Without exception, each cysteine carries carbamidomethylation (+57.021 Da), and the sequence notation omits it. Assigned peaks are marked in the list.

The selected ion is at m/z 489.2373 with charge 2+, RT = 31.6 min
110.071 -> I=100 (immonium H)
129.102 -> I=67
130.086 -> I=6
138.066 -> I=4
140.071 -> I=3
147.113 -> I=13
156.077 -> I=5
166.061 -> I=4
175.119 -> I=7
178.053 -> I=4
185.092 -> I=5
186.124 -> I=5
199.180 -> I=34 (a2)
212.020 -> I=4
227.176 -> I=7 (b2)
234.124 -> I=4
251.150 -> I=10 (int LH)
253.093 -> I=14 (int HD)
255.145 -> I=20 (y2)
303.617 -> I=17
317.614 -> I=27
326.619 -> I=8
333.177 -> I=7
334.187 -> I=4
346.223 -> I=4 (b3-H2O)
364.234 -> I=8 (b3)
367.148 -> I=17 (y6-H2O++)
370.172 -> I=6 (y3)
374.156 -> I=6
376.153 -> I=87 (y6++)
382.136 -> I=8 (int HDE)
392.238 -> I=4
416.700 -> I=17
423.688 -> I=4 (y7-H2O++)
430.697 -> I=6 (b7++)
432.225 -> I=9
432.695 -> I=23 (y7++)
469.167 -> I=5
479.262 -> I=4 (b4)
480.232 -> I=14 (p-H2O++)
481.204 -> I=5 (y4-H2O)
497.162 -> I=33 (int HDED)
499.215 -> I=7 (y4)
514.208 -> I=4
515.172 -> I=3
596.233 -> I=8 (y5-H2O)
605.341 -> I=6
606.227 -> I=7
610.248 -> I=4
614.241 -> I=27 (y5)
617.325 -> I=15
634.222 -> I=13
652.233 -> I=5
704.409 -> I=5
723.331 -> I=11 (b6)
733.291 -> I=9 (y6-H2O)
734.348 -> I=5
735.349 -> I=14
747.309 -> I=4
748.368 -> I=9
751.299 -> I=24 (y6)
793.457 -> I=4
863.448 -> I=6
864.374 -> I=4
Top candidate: LLHDEDHV
Posterior probability: 99%
Elemental formula: C42H64N12O15; Calculated mass: 976.4614 Da; Explained intensity: 59%; Cleavages seen: 7 of 7; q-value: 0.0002; Measured neutral mass: 976.460 Da

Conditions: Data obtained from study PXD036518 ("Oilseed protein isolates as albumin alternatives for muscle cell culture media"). The sample: organism: Glycine max; material: soybean protein isolate; extract: alkaline extraction, acid precipitation, soluble at pH 7.2, ultrafiltration 3 kDa. The enzyme used for digestion was trypsin. Measured on Orbitrap Exploris 480 (HCD).